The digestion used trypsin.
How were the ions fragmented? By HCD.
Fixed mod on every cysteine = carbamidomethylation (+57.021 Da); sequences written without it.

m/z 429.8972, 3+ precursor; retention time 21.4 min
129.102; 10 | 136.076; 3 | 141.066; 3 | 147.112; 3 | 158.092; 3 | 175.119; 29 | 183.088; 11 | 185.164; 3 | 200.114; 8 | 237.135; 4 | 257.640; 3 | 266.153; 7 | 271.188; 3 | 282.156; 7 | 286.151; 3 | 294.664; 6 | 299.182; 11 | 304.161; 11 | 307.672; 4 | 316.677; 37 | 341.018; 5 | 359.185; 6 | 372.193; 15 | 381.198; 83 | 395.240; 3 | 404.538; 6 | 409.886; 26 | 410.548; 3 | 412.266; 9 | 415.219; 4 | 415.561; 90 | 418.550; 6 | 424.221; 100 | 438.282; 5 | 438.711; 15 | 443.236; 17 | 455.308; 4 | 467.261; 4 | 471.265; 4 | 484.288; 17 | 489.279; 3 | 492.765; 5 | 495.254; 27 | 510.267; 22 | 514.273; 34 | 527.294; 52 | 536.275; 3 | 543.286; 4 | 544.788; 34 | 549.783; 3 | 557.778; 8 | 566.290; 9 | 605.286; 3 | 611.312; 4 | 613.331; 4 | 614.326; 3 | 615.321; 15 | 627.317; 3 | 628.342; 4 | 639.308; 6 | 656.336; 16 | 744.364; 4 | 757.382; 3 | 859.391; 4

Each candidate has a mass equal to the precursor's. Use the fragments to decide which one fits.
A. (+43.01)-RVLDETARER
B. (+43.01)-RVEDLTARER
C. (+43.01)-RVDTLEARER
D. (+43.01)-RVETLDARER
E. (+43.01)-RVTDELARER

Selected: A, (+43.01)-RVLDETARER. The counts of b and y ions that match are 15 for A, 11 for B, 10 for C, 9 for D and 9 for E.

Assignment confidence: 99%
Fragment ions:
- 158.092: y1-NH3+
- 175.119: y1+
- 200.114: b1+
- 257.640: y4-NH3++
- 266.153: y4++
- 271.188: a2+
- 282.156: b2-NH3+
- 286.151: y2-H2O+
- 299.182: b2+
- 304.161: y2+
- 307.672: y5-H2O++
- 316.677: y5++
- 372.193: y6-H2O++
- 381.198: y6++
- 395.240: b3-NH3+
- 412.266: b3+
- 424.221: precursor-NH3+++
- 438.711: y7++
- 443.236: y3-NH3+
- 492.765: b8++
- 495.254: y8++
- 510.267: b4-NH3+
- 514.273: y4-NH3+
- 527.294: b4+
- 536.275: y9-NH3++
- 544.788: y9++
- 615.321: y5-NH3+
- 628.342: a5+
- 639.308: b5-NH3+
- 656.336: b5+
- 744.364: y6-NH3+
- 757.382: b6+
- 859.391: y7-NH3+